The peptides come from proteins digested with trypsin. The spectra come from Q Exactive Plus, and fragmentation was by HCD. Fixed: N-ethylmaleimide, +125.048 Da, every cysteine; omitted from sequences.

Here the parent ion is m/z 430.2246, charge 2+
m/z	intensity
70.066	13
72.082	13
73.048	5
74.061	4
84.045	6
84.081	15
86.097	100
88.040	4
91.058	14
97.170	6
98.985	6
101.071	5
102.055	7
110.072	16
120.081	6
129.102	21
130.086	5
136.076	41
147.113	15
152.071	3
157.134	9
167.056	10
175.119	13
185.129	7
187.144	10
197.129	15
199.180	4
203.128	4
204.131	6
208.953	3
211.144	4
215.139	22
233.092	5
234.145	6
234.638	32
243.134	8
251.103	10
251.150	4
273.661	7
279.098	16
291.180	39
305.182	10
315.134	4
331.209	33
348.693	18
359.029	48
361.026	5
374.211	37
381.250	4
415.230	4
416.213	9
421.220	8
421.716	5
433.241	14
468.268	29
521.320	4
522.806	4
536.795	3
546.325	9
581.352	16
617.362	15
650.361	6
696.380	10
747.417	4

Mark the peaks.
imm(V) 72.082
imm(L/I) 86.097
imm(D) 88.040
imm(H) 110.072
imm(Y) 136.076
y1 175.119
y4 2+ 234.638
a2 251.103
LH internal 251.150
b2 279.098
y5 2+ 291.180
y3 331.209
y6 2+ 348.693
precursor-H2O 2+ 421.220
precursor-NH3 2+ 421.716
y4 468.268
y5 581.352
y6 696.380

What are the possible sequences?
YDLHGVR, probability 99%
Likely interfering peptide: ELAIQASK, 2+, precursor 430.25. Ions: y1 147.113, y2 234.145, b2 243.134, y3 305.182, y4 433.241, y5 546.325, y6 617.362